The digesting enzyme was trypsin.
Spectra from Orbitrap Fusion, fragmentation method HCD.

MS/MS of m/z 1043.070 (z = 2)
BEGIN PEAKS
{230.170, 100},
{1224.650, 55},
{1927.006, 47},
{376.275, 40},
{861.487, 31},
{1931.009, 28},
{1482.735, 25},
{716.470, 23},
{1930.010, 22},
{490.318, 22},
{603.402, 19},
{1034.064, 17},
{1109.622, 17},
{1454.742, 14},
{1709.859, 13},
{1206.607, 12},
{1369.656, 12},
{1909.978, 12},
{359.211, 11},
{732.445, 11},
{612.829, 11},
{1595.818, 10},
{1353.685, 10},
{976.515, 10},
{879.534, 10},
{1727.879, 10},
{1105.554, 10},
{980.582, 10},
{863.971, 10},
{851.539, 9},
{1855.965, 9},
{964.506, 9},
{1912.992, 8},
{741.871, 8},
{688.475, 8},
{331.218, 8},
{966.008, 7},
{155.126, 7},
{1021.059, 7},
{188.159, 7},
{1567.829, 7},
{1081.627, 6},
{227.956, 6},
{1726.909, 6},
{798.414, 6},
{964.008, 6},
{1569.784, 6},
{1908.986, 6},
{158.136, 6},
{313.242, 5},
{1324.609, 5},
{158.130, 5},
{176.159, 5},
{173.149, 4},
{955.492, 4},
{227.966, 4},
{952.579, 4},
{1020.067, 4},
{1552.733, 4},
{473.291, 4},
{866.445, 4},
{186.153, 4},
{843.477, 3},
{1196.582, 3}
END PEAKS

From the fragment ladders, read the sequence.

Converting the precursor at m/z 1043.070 (2+) to neutral mass gives 2084.125 Da.

y series (read from the C-terminus; start 19.018, water plus a proton):
y1 376.275: +357.257 = K(+229.16)
y2 490.318: +114.043 = N
y3 603.402: +113.084 = L/I
y4 732.445: +129.043 = E
y5 861.487: +129.042 = E
y6 976.515: +115.028 = D
y7 1105.554: +129.039 = E
y8 1206.607: +101.053 = T
y9 1369.656: +163.049 = Y
y10 1726.909: +357.253 = K(+229.16)
Remaining mass between the last y ion and MH+: 358.22 = E with the terminal +229.16

b fragments, read from the N-terminus, starting with one proton (1.007):
b1 359.211: +358.204 = E with the terminal +229.16
b2 716.470: +357.259 = K(+229.16)
b3 879.534: +163.064 = Y
b4 980.582: +101.048 = T
b5 1109.622: +129.040 = E
b6 1224.650: +115.028 = D
b7 1353.685: +129.035 = E
b8 1482.735: +129.050 = E
b9 1595.818: +113.083 = L/I
b10 1709.859: +114.041 = N
The gap from the last b ion to the whole peptide (MH+, less water) is 357.26, which corresponds to K(+229.16)

It matches [+229.1629]-EK[+229.1629]YTEDEELNK[+229.1629], which is 2084.125 Da by calculation. The mass differences alone cannot distinguish L from I.

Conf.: 99%
Ions assigned: 230.17 cleaved tag | 331.22 a(1) | 359.21 b(1) | 376.28 y(1) | 473.29 y(2)-NH3 | 490.32 y(2) | 603.40 y(3) | 612.83 b(6)^2+ | 688.48 a(2) | 716.47 b(2) | 732.45 y(4) | 741.87 b(8)^2+ | 798.41 b(9)^2+ | 843.48 y(5)-H2O | 851.54 a(3) | 861.49 y(5) | 863.97 y(10)^2+ | 879.53 b(3) | 976.52 y(6) | 980.58 b(4) | 1034.06 p-H2O^2+ | 1081.63 a(5) | 1105.55 y(7) | 1109.62 b(5) | 1206.61 y(8) | 1224.65 b(6) | 1353.69 b(7) | 1369.66 y(9) | 1454.74 a(8) | 1482.74 b(8) | 1567.83 a(9) | 1595.82 b(9) | 1709.86 b(10) | 1726.91 y(10)